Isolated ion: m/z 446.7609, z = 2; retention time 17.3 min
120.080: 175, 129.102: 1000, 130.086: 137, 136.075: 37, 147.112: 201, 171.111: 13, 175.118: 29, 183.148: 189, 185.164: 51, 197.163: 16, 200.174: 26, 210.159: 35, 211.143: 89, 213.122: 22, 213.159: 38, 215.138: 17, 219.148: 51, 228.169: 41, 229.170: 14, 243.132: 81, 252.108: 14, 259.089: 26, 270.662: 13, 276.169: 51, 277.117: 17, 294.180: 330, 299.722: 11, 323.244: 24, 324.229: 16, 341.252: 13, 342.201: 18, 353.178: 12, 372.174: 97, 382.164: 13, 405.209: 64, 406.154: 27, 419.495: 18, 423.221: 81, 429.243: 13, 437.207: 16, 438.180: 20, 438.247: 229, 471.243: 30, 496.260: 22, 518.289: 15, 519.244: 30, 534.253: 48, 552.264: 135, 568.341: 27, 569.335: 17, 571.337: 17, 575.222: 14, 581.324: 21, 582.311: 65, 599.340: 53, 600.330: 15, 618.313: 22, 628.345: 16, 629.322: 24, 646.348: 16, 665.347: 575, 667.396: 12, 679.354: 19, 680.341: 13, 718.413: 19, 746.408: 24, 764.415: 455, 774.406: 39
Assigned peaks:
y(1) 147.112
y(2) 294.180
y(3) 423.221
y(4) 552.264
y(5) 665.347
y(6) 764.415
b(2) 228.169
b(3) 341.252
b(5) 599.340
b(6) 746.408
y(1)-H2O 129.102
y(1)-NH3 130.086
y(2)-H2O 276.169
y(3)-H2O 405.209
y(4)-H2O 534.253
b(2)-H2O 210.159
b(2)-NH3 211.143
b(3)-H2O 323.244
b(3)-NH3 324.229
b(5)-H2O 581.324
b(5)-NH3 582.311
a(2) 200.174
a(6) 718.413
parent-NH3^2 438.247
int. VI-CO 185.164
int. VI 213.159
int. IE-CO 215.138
int. IE 243.132
int. EE 259.089
int. EF 277.117
int. VIE 342.201
int. IEE 372.174
int. VIEE 471.243
int. IEEF 519.244
immonium F 120.080
Peptide matches:
1) KVIEEFK (98%)
Monoisotopic mass: 891.5066 Da | Mass error: +0.8 ppm | Matched intensity: 84% | Bonds covered: 6 of 6 | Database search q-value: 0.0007 | Precursor neutral mass: 891.507 Da

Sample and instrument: The sample was sourced from Caenorhabditis elegans. Recorded for this sample: material: embryos; treatment: heat stress (26 °C); extract: GFP-Trap immunoprecipitation. Cleavage enzyme: trypsin. Instrument used: Orbitrap Exploris 480. Fragmentation used: HCD.